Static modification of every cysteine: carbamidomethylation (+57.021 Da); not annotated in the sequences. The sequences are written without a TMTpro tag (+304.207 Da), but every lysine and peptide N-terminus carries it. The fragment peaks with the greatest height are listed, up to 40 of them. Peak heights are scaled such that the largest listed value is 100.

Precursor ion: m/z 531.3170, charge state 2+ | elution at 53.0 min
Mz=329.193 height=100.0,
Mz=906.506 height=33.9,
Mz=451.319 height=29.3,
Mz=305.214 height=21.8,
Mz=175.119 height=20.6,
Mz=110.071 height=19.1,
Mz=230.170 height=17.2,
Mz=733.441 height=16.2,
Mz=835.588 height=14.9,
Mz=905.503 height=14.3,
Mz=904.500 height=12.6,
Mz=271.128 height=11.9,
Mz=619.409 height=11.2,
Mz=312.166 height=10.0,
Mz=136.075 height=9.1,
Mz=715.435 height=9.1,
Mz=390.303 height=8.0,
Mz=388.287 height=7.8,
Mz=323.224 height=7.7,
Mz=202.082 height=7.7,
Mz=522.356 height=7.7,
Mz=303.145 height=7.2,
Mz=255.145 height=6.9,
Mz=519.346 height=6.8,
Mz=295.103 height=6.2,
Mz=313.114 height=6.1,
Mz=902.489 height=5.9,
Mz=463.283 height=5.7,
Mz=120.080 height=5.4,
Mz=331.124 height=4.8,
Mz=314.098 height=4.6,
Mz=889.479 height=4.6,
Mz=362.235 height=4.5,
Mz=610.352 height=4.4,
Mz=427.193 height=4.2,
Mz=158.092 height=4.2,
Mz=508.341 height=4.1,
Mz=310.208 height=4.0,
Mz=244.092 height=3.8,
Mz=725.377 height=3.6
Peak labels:
- 158.09: y1-NH3
- 175.12: y1
- 255.15: y2-NH3
- 305.21: tag ion
- 312.17: y3-NH3
- 329.19: y3
- 390.30: a1
- 427.19: y4-NH3
- 519.35: b2
- 715.44: b4-H2O
- 733.44: b4
Best candidate: ITVDGPR
Match confidence: very low, 35%
Close rivals: LTVDGPR (very low, 35%)
I/L variants: identical fragment masses.

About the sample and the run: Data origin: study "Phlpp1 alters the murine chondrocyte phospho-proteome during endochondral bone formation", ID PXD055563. The sample under study is from Mus musculus. The sample: material: chondrocytes; extract: total protein (unenriched); fraction: 02. The proteins had been digested by trypsin. The mass spectrometer used for acquisition was Orbitrap Fusion Lumos.